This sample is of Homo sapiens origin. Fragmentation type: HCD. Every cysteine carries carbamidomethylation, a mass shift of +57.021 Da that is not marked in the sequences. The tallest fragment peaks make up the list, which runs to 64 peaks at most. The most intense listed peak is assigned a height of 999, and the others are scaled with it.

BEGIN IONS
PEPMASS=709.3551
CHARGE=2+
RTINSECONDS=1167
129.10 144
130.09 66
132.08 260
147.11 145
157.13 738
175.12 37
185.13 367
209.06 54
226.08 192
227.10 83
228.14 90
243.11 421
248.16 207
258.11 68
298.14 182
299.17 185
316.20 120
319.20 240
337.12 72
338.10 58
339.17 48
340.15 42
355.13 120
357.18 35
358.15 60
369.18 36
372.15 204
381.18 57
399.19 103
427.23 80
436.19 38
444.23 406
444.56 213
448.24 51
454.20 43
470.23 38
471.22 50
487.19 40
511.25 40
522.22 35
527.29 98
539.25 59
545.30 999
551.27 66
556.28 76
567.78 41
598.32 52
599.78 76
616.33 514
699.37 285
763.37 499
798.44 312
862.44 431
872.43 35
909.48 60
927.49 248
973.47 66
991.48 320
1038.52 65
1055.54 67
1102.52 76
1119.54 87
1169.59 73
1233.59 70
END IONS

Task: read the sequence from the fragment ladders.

The precursor, m/z 709.3551 with charge state 2+, has neutral mass 1416.696 Da.

Reading from the C-terminal end, the y series starts at water plus a proton (19.018):
y1 147.11: +128.09 = K
y2 248.16: +101.05 = T
y3 319.20: +71.04 = A
y4 448.24: +129.04 = E
y5 545.30: +97.06 = P
y6 616.33: +71.03 = A
y7 763.37: +147.04 = M(+15.99)
y8 862.44: +99.07 = V
y9 991.48: +129.04 = E
y10 1119.54: +128.06 = Q
y11 1233.59: +114.05 = N
End of the y ladder to MH+: 184.11 = a gap that fits A + L/I (order open)

Reading the b ions from the N-terminus, with a proton (1.007) as the start:
b2 185.13: +184.12 = a gap that fits A + L/I (order open)
b3 299.17: +114.04 = N
b4 427.23: +128.06 = Q
b5 556.28: +129.05 = E

These steps get as far as [gap 184.12]NQEVM(+15.99)APEATK, leaving the gaps open.

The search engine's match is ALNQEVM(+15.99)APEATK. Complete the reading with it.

The gap of 184.12 is AL, calculated 184.121.
Its calculated mass is 1416.692 Da, and the precursor gives 1416.696.

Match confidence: 0.99
What each peak is: y1 147.11 | y2 248.16 | y3 319.20 | y4 448.24 | y5 545.30 | y6 616.33 | y7 763.37 | y8 862.44 | y9 991.48 | y10 1119.54 | y11 1233.59 | b2 185.13 | b3 299.17 | b4 427.23 | b5 556.28 | y1-H2O 129.10 | y1-NH3 130.09 | y5-H2O 527.29 | y6-H2O 598.32 | y7-CH4SO 699.37 | y8-CH4SO 798.44 | y9-CH4SO 927.49 | y9-H2O 973.47 | y10-CH4SO 1055.54 | y10-NH3 1102.52 | y10-H2O²⁺ 551.27 | y11-CH4SO 1169.59 | b5-NH3 539.25 | a2 157.13 | PE internal 227.10 | LN internal 228.14 | NQ internal 243.11 | QE internal 258.11 | APE internal 298.14 | QEV-H2O internal 339.17 | QEV internal 357.18 | APEA internal 369.18 | NQE internal 372.15 | PEAT internal 399.19 | NQEV internal 471.22